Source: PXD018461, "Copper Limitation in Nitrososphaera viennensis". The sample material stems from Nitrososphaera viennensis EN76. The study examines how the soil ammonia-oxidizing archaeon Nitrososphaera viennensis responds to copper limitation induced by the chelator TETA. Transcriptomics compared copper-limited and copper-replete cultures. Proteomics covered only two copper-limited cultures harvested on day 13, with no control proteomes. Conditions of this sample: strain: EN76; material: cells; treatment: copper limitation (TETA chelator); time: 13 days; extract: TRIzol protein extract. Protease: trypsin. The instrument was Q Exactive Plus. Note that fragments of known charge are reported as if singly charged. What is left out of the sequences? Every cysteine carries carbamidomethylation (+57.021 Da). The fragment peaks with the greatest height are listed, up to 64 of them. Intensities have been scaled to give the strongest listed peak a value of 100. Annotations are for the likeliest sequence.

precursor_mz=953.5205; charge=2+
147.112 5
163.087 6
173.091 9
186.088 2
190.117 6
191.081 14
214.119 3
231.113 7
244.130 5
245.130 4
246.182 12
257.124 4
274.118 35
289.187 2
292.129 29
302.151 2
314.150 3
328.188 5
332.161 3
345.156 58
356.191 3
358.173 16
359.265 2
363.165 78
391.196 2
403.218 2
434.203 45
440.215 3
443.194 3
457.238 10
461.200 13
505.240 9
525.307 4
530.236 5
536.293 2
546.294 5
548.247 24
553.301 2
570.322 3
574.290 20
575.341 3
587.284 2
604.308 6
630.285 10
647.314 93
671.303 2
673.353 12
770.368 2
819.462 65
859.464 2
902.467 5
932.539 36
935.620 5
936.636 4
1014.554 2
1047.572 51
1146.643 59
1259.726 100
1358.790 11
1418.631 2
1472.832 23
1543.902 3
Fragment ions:
y1 +K: 147.112
y2 +V: 246.182
y3 +I: 359.265
y5 +SE: 575.341
y7 +PF: 819.462
y8 +L: 932.539
y9 +D: 1047.572
y10 +V: 1146.643
y11 +L: 1259.726
y12 +V: 1358.790
y13 +N: 1472.832
b1 +(+43.01)-F: 191.081
b2 +T: 292.129
b3 +A: 363.165
b4 +A: 434.203
b5 +N: 548.247
b6 +V: 647.314
b8 +LV: 859.464
b2-H2O: 274.118
b3-H2O: 345.156
b5-H2O: 530.236
b6-NH3: 630.285
a1: 163.087
internal TA: 173.091
internal AN: 186.088
internal NV: 214.119
internal TAA: 244.130
internal PF: 245.130
internal AAN: 257.124
internal PFS-H2O: 314.150
internal LVD: 328.188
internal PFS: 332.161
internal AANV: 356.191
internal TAAN: 358.173
internal PFSE: 461.200
internal PFSEI: 574.290
internal PFSEIV: 673.353
Interpretation: (+43.01)-FTAANVLVDLPFSEIVK, highly likely
Modified residues: carbamylation on the N-terminus
Molecular formula: C89H140N20O26
Theoretical neutral mass: 1905.0248 Da
Precursor error: +0.9 ppm
Cleavages seen: 14 of 16
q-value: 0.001
Protein match: Uncharacterized protein (NVIE_010650, A0A060HNZ6)
Location: 49-65
Taxon: Nitrososphaera viennensis
Neutral mass: 1905.026 Da
Order not shown by the fragments: P11-F12, S13-E14